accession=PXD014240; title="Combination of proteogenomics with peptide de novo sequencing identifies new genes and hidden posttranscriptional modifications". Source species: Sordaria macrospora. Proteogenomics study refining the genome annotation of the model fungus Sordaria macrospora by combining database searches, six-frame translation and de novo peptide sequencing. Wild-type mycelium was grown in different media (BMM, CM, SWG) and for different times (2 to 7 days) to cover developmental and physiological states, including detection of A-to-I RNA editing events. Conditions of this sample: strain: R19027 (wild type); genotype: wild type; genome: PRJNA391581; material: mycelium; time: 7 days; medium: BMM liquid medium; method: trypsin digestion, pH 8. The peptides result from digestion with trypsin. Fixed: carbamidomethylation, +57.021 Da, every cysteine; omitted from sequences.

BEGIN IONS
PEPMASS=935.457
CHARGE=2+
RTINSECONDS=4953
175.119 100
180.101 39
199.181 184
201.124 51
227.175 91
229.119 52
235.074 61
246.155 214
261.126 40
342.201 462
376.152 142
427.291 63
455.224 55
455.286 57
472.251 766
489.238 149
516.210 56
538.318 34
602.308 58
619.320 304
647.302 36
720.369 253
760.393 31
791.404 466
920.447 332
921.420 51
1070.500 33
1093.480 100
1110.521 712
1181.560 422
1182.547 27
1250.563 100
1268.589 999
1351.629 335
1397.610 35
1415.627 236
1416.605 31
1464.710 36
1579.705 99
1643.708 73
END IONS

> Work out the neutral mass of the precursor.
By the relation M = (m/z − 1.00728) × 2, M is 1868.899 Da.

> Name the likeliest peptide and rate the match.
{"LLDLM[+15.9949]SAW[+3.9949]EATFPEAR": "90%"}

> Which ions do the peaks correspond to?
y1	175.119
a2	199.181
int. LD-CO	201.124
b2	227.175
int. LD	229.119
int. M[+15.9949]S	235.074
y2	246.155
int. LM[+15.9949]	261.126
b3	342.201
int. DLM[+15.9949]	376.152
a4	427.291
y4-NH3	455.224
b4	455.286
y4	472.251
int. LDLM[+15.9949]	489.238
y5	619.320
y6	720.369
b7	760.393
y7	791.404
y8	920.447
y9	1110.521
y10	1181.560
y11	1268.589
y12-CH4SO	1351.629
y12-H2O	1397.610
y12	1415.627
y13-CH4SO	1464.710

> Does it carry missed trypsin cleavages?
None present.

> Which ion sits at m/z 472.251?
Peak at m/z 472.251, assigned y4: the last 4 residues (PEAR), charge 1+.

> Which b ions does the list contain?
b2, b3, b4 and b7.